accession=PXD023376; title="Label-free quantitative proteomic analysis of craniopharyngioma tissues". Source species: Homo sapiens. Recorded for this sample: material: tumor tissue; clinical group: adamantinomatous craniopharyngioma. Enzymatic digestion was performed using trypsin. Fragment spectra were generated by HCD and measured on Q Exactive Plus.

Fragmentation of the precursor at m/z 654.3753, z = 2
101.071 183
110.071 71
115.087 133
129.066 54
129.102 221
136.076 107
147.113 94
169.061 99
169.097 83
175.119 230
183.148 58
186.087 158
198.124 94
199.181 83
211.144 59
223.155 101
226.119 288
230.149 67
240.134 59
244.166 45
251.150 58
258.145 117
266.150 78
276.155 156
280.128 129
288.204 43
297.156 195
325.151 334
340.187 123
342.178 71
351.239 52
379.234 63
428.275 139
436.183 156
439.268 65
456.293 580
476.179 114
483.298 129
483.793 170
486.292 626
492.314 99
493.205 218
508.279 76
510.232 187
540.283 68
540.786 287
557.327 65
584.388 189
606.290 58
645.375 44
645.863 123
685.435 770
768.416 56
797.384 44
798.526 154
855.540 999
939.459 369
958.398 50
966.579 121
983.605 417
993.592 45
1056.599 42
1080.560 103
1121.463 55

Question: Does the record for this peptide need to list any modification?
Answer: Nope.

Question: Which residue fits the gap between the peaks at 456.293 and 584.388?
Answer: The interval measures 128.095 and matches lysine (K), residue mass 128.095.

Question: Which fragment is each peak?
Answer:
- y1 +R, 175.119
- y2 +L, 288.204
- y4 +AP, 456.293
- y5 +K, 584.388
- b2 +AP, 169.097
- b3 +G, 226.119
- y4-NH3, 439.268
- a3, 198.124
- parent-H2O 2+, 645.375
- parent-NH3 2+, 645.863

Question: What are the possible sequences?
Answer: APGESPKGKAPLR - 98%

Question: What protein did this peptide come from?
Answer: Alpha-protein kinase 3 (ALPK3, Q96L96), residues 441 to 453.

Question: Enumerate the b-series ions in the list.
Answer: b2 and b3.